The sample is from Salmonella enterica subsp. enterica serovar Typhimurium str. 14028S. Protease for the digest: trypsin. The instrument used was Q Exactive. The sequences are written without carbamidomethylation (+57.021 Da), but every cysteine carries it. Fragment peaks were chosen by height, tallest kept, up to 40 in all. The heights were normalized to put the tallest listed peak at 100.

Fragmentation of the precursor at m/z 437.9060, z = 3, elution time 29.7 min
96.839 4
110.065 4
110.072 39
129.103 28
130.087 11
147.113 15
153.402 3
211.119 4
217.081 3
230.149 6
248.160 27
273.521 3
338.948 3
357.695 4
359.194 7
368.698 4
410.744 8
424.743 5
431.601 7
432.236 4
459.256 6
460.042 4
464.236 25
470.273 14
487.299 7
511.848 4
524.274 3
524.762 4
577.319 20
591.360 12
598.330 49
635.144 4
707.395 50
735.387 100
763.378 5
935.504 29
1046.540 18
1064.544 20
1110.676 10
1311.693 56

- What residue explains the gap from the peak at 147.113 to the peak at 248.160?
  The two peaks differ by 101.047; this matches threonine (T), residue mass 101.048.

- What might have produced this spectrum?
  1. ARIEQHISETK	0.99

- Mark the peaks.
  imm. H (110.072), y1-H2O (129.103), y1-NH3 (130.087), y1 (147.113), b2-NH3 (211.119), internal SE (217.081), y2-H2O (230.149), y2 (248.160), y6++ (357.695), y3-H2O (359.194), b7++ (424.743), precursor-NH3+++ (432.236), b8-H2O++ (459.256), y4 (464.236), b4 (470.273), y5 (577.319), b5 (598.330), a6 (707.395), b6 (735.387), b8 (935.504), b9-H2O (1046.540), b9 (1064.544)

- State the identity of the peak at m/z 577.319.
  m/z 577.319 is identified as y5, representing the last 5 residues (ISETK), charge 1+.

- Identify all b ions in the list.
  b4, b5, b6, b7, b8 and b9.

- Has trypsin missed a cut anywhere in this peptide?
  1, on the C-terminal side of R2.